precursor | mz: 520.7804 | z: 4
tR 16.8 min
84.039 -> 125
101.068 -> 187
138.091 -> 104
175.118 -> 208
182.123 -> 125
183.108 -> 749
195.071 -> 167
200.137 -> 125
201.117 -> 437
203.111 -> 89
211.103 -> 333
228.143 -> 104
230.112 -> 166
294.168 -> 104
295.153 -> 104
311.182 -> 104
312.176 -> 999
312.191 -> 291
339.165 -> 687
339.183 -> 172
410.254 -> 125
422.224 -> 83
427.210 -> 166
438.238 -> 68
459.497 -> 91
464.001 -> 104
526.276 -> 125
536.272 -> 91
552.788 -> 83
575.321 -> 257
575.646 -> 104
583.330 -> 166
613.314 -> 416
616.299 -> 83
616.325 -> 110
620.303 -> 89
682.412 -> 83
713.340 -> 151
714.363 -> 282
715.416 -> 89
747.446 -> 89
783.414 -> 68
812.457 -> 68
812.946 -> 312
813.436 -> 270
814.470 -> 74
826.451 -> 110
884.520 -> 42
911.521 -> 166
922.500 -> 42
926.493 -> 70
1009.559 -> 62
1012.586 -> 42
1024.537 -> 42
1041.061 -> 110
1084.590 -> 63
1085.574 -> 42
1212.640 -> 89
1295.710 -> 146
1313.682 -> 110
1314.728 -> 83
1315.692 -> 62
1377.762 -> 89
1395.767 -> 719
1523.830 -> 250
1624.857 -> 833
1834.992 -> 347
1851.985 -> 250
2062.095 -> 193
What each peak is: 175.118 (y1), 294.168 (y2-H2O), 295.153 (y2-NH3), 312.176 (y2), 339.165 (b3-H2O), 427.210 (y3), 438.238 (b4-H2O), 526.276 (y4), 536.272 (b9^2), 575.321 (y15^3), 583.330 (y10^2), 613.314 (y5), 714.363 (y6), 812.946 (y14^2), 813.436 (y7), 926.493 (y16^2), 1009.559 (y9), 1377.762 (y12-H2O), 1395.767 (y12), 1523.830 (y13), 1624.857 (y14), 1834.992 (y16-NH3), 1851.985 (y16)
Call: EVQVTQTERPVVTSVDHR 99%
Molecular formula: C87H146N28O31
Calculated monoisotopic mass: 2079.0709 Da
Error: +10.4 ppm
Matched intensity: 53%
Bond coverage: 14 of 17
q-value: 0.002
Neutral mass: 2079.092 Da

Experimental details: Source organism: Schistosoma haematobium. Sample conditions: run type: fraction series; strain: Egyptian strain; extract: OFFGEL fraction, trypsin digest; fraction: 10. The digestion used trypsin. Data acquired on TripleTOF 5600.